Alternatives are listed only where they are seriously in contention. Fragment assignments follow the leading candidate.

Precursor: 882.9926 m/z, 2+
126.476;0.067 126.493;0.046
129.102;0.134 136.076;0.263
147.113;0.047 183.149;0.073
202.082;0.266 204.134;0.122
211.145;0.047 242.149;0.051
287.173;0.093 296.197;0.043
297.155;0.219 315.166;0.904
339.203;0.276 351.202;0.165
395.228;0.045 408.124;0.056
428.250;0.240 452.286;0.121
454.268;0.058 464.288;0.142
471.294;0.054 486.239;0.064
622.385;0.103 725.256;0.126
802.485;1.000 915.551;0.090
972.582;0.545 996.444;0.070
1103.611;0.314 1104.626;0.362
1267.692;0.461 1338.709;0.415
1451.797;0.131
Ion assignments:
| m/z | ion |
|---|---|
| 147.113 | y1 +K |
| 204.134 | y2 +G |
| 351.202 | y3 +F |
| 464.288 | y4 +I |
| 802.485 | y7 +PLQ |
| 915.551 | y8 +L |
| 972.582 | y9 +G |
| 1103.611 | y10 +M |
| 202.082 | b2 +NS |
| 315.166 | b3 +L |
| 428.250 | b4 +L |
| 129.102 | y1-H2O |
| 297.155 | b3-H2O |
| 287.173 | a3 |
| 183.149 | int. LP-CO |
| 211.145 | int. LP |
| 242.149 | int. LQ |
| 339.203 | int. PLQ |
| 452.286 | int. LPLQ |
| 136.076 | imm. Y |
Peptide matches:
#1 NSLLAYMGLPLQIFGK - near certain, 99%
Monoisotopic mass: 1763.9644 Da
Error: +3.5 ppm
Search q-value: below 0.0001
Protein match: UDENN domain-containing protein (SMACR_09128, A0A8S8ZGG5)
Order not fixed by the main ion series: N1-S2, A5-Y6, P10-Q12

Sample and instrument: Source organism: Sordaria macrospora. Recorded for this sample: strain: R19027 (wild type); genotype: wild type; genome: PRJNA391581; material: mycelium; time: 7 days; medium: BMM liquid medium; method: trypsin digestion, pH 8. Proteins were digested with trypsin.